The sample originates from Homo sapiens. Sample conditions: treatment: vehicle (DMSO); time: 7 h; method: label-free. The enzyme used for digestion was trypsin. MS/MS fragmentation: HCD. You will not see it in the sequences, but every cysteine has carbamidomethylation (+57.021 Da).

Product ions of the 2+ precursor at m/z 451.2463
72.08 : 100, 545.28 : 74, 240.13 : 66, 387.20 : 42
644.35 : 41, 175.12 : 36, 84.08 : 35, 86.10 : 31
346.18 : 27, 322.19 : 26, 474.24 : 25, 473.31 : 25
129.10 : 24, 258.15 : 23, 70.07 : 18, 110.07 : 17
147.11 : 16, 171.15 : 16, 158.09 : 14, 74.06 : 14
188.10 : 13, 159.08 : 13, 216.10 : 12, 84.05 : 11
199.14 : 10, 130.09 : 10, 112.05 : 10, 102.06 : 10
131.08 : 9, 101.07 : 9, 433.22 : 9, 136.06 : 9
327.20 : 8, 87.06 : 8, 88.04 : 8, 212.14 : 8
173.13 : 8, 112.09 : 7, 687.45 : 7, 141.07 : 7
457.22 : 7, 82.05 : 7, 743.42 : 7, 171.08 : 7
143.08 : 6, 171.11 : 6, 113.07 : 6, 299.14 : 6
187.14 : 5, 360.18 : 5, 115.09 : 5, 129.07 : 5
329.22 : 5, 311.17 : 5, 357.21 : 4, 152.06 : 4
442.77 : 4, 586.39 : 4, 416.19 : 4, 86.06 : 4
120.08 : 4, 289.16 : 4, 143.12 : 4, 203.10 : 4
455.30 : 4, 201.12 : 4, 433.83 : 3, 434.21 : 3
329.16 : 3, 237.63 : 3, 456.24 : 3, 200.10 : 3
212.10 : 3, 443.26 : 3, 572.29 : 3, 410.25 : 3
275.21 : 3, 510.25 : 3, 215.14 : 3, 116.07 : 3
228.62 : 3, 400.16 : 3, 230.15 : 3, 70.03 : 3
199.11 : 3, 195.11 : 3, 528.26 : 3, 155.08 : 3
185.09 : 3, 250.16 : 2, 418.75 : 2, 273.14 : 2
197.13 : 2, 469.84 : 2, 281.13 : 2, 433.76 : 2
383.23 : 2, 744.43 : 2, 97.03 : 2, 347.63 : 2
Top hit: GTVVAQGGGR
Chance of being right: 99%
Modifications: none
Mass error: +0.4 ppm
Intensity explained: 53%
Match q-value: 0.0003
Source protein: Protein unc-45 homolog A (UNC45A, Q9H3U1)
Protein positions: 682-691
Observed mass: 900.478 Da
Residues the ladder does not order: G1-T2
Assigned peaks: 175.12 -> y1, 289.16 -> y3, 346.18 -> y4, 474.24 -> y5, 237.63 -> y5++, 545.28 -> y6, 273.14 -> y6++, 644.35 -> y7, 743.42 -> y8, 159.08 -> b2, 258.15 -> b3, 357.21 -> b4, 158.09 -> y1-NH3, 329.16 -> y4-NH3, 457.22 -> y5-NH3, 141.07 -> b2-H2O, 240.13 -> b3-H2O, 410.25 -> b5-H2O, 131.08 -> a2, 230.15 -> a3, 329.22 -> a4, 143.12 -> VA-CO internal, 171.11 -> VA internal, 171.15 -> VV-CO internal, 173.13 -> TV-CO internal, 199.14 -> VV internal, 200.10 -> AQ internal, 201.12 -> TV internal, 72.08 -> immonium V, 74.06 -> immonium T, 84.05 -> immonium Q-NH3, 101.07 -> immonium Q, 112.09 -> immonium R-NH3